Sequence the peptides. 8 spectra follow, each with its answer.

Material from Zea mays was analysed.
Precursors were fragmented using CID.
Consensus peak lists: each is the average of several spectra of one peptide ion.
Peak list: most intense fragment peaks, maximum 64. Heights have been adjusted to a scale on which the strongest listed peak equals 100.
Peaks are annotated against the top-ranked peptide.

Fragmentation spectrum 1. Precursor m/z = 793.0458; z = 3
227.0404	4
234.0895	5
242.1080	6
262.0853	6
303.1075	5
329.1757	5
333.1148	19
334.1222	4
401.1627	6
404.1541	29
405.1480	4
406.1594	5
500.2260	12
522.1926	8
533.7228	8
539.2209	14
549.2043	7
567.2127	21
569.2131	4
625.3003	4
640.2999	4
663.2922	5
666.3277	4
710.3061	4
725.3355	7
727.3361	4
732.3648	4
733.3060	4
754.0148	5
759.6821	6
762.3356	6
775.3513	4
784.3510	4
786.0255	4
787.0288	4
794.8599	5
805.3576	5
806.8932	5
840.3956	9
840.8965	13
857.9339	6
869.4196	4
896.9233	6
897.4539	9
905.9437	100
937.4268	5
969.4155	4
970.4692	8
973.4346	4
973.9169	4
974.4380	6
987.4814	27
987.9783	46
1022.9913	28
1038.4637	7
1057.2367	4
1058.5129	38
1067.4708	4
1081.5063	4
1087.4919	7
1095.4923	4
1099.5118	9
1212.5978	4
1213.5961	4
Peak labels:
mz,ion
905.9437,y16++
987.9783,y17++ isotope
1058.5129,y19++
404.1541,b4
1022.9913,y18++
987.4814,y17++
567.2127,b5
333.1148,b3
539.2209,a5
500.2260,internal PTSDV
1099.5118,y9
970.4692,y8
549.2043,b5-H2O
401.1627,internal PTSD
262.0853,b2
234.0895,a2
806.8932,y14++
303.1075,internal C[Carbamidomethyl]AA
1081.5063,y9-H2O
787.0288,parent-H2O+++
1213.5961,y10 isotope
732.3648,y6
334.1222,b3 isotope
869.4196,y7
1212.5978,y10
Proposed peptide: TC[Carbamidomethyl]AAYPTSDVVIETHKEDDLL - very high, 99%

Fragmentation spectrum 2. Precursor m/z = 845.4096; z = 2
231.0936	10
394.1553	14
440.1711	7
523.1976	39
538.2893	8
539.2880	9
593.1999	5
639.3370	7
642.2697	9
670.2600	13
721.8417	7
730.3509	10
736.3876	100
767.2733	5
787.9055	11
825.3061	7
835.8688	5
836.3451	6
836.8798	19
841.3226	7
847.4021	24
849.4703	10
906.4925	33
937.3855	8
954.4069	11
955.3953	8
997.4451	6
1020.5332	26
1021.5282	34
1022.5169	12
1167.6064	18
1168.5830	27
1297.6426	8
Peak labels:
mz,ion
736.3876,y6
523.1976,b4
906.4925,y8
1020.5332,y9
836.8798,parent-NH3++
1167.6064,y10
394.1553,b3
670.2600,b5
954.4069,b8
730.3509,y12++
849.4703,y7
231.0936,b2
642.2697,a5
937.3855,b8-NH3
538.2893,y4
955.3953,b8 isotope
841.3226,b7
639.3370,y5
440.1711,internal YEF
721.8417,y12-NH3++
767.2733,b6-NH3
Proposed peptide: TEYEFNGLPTSYLR - very high, 99%

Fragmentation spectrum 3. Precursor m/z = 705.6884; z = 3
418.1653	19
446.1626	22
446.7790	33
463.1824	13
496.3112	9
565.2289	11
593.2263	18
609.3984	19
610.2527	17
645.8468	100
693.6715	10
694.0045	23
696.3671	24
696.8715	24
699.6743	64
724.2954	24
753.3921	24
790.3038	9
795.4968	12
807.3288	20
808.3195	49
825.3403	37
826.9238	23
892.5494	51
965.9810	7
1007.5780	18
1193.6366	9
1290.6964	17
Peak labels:
mz,ion
645.8468,y12++
699.6743,parent-H2O+++
892.5494,y8
808.3195,b8-NH3
825.3403,b8
446.7790,y8++
724.2954,b7
753.3921,y14++
696.8715,y13++ isotope
696.3671,y13++
826.9238,y15++
446.1626,b5-NH3
807.3288,b8-H2O
609.3984,y5
1007.5780,y9
593.2263,b6-NH3
610.2527,b6
1290.6964,y12
463.1824,b5
795.4968,y7
1193.6366,y11
496.3112,y4
Proposed peptide: QGGGYFNTPGEDPSVLLHVK - very high, 99%

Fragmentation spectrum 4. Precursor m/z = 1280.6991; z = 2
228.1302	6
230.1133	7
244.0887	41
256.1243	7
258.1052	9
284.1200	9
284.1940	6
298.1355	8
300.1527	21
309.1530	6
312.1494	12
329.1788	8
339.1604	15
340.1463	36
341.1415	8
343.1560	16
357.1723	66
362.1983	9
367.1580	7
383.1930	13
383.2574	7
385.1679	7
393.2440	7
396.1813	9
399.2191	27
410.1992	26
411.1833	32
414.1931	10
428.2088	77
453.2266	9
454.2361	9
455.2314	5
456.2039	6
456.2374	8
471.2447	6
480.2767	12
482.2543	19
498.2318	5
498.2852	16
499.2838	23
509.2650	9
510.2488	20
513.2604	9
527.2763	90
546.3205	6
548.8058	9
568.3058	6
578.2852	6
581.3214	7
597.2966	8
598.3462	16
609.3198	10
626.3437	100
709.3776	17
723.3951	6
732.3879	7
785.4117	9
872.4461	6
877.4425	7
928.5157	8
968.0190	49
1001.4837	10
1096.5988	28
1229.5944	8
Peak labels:
mz,ion
626.3437,b6
527.2763,b5
428.2088,b4
357.1723,b3
968.0190,y17++
244.0887,b2
340.1463,b3-NH3
411.1833,b4-NH3
399.2191,internal DLAV
410.1992,b4-H2O
499.2838,a5
300.1527,internal DLA
510.2488,b5-NH3
598.3462,a6
339.1604,b3-H2O
480.2767,y4
609.3198,b6-NH3
396.1813,internal PPNS
509.2650,b5-H2O
329.1788,a3
383.2574,internal LAVV
393.2440,y3
471.2447,internal EVEL
284.1940,internal LAV
309.1530,internal PPN
723.3951,b7
Proposed peptide: QDLAVVPPNSTVIYEVELISFVK - high, 90%

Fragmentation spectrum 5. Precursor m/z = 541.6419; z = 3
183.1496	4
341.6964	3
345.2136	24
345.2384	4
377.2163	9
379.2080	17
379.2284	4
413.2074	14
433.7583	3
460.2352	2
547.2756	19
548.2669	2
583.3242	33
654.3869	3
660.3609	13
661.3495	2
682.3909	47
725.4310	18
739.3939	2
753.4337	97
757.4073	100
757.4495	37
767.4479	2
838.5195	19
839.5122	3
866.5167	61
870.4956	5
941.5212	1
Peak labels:
mz,ion
757.4073,y7
753.4337,b7
866.5167,b8
682.3909,b6
583.3242,b5
345.2136,y3
547.2756,y5
838.5195,a8
725.4310,a7
379.2080,y7++
413.2074,internal PISD
660.3609,y6
377.2163,b7++
870.4956,y8
433.7583,b8++
654.3869,a6
839.5122,a8 isotope
341.6964,b6++
460.2352,y4
739.3939,y7-H2O
941.5212,y9
Proposed peptide: SRPLEVALPISDPTK - very high, 99%

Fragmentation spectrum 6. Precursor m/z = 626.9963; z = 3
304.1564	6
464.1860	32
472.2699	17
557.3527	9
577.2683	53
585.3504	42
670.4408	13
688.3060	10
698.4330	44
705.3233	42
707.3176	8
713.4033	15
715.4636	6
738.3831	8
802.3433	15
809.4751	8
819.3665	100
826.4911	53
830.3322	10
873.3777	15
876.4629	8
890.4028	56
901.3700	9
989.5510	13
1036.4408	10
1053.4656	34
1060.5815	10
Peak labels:
mz,ion
819.3665,y6
890.4028,y7
577.2683,y4
826.4911,b7
698.4330,b6
585.3504,b5
705.3233,y5
1053.4656,y8
464.1860,y3
472.2699,b4
802.3433,y6-NH3
873.3777,y7-NH3
989.5510,b8
670.4408,a6
1060.5815,b9
1036.4408,y8-NH3
557.3527,a5
304.1564,y2
Proposed peptide: TKELILQYANQLC[Carbamidomethyl]ER - very high, 99%

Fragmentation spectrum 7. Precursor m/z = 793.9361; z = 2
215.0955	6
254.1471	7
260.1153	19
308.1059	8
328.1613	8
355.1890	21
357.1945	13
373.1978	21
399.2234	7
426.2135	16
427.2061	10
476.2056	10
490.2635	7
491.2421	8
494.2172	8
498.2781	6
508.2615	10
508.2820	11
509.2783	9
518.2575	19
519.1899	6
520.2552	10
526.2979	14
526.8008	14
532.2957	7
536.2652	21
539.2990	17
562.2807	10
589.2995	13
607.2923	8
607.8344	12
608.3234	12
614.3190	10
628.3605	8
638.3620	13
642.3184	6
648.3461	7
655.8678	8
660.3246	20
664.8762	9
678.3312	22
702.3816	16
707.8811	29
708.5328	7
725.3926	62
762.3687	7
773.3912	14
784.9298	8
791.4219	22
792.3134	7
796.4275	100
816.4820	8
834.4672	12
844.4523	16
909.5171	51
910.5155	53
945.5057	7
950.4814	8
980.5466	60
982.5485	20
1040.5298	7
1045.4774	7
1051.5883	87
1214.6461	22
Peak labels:
mz,ion
796.4275,y7
1051.5883,y10
725.3926,y6
980.5466,y9
910.5155,y8 isotope
909.5171,y8
707.8811,y13++
1214.6461,y11
791.4219,b8
678.3312,b7
536.2652,b5
355.1890,b4-H2O
373.1978,b4
660.3246,b7-H2O
260.1153,b3
518.2575,b5-H2O
539.2990,y4
844.4523,b9-H2O
426.2135,y3
773.3912,b8-H2O
526.8008,y10++ isotope
526.2979,y10++
589.2995,b6-H2O
638.3620,y5
607.8344,y11++
508.2615,a5
607.2923,b6
655.8678,y12-NH3++
784.9298,parent-H2O++
Proposed peptide: TASLYAALASVIHNR - very high, 99%

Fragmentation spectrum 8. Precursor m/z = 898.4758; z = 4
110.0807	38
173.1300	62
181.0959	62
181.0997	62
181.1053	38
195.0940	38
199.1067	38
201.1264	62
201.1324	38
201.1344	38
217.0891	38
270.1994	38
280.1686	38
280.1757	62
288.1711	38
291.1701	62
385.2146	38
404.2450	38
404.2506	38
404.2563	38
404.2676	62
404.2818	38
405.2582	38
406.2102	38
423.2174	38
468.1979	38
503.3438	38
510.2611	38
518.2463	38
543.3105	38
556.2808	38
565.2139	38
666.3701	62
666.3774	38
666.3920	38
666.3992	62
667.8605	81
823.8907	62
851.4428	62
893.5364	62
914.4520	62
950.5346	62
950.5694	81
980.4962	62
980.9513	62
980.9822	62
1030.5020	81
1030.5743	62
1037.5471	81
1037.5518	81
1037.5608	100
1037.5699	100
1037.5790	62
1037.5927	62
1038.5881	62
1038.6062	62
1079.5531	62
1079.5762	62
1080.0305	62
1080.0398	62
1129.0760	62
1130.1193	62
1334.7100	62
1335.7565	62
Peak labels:
mz,ion
1037.5608,y10
667.8605,y13++
173.1300,a2
201.1264,b2
291.1701,y3
893.5364,b8
914.4520,b18-NH3++
950.5346,y9
980.4962,b19++
980.9822,b19++ isotope
1079.5531,b21++
1080.0398,b21++ isotope
1129.0760,b22++
1334.7100,y13
385.2146,internal PTVS
404.2506,y4
510.2611,y10-H2O++
556.2808,internal PTVSGN
666.3774,y6
Proposed peptide: SLIPQRPTVGDVNGDGHTDVVVPTVSGNIYVLSGK - high, 90%